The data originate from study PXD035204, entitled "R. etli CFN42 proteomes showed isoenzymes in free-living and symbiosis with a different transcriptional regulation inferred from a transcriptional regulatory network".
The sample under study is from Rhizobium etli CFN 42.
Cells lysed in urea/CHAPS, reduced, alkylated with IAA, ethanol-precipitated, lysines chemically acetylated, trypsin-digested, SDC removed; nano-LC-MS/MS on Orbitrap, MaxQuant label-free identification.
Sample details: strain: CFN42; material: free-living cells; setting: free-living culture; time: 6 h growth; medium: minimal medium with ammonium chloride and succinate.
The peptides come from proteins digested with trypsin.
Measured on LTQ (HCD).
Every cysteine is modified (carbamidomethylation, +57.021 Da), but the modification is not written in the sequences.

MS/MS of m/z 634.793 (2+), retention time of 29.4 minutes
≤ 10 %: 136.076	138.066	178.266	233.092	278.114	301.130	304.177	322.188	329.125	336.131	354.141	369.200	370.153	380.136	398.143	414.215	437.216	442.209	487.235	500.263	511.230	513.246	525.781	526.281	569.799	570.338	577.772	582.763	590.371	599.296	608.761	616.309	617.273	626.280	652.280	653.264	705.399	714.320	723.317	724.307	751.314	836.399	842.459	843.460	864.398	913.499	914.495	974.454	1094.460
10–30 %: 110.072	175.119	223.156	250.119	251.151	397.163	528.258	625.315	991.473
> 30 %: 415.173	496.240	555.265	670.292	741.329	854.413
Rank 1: NYHIAN(deam)GEGHR (secure)
Modifications: deamidation on N6
Formula: C53H77N19O18
Calculated monoisotopic mass: 1267.5694 Da
Peaks accounted for: 741.329 [y7] | 415.173 [b3] | 854.413 [y8] | 496.240 [y9++] | 555.265 [y5] | 670.292 [y6] | 110.072 [immonium H] | 397.163 [b3-H2O] | 991.473 [y9] | 251.151 [HI internal] | 223.156 [HI-CO internal] | 250.119 [a2] | 528.258 [b4] | 175.119 [y1] | 626.280 [parent-NH3++] | 369.200 [y3] | 599.296 [b5] | 577.772 [y10++] | 398.143 [b3-NH3] | 714.320 [b6] | 301.130 [YH internal] | 136.076 [immonium Y] | 500.263 [a4] | 723.317 [y7-H2O] | 437.216 [HIAN(deam) internal] | 836.399 [y8-H2O] | 724.307 [y7-NH3] | 653.264 [y6-NH3] | 487.235 [y9-H2O++] | 414.215 [YHI internal] | 322.188 [HIA internal] | 652.280 [y6-H2O] | 511.230 [b4-NH3] | 1094.460 [b10] | 278.114 [b2] | 974.454 [y9-NH3]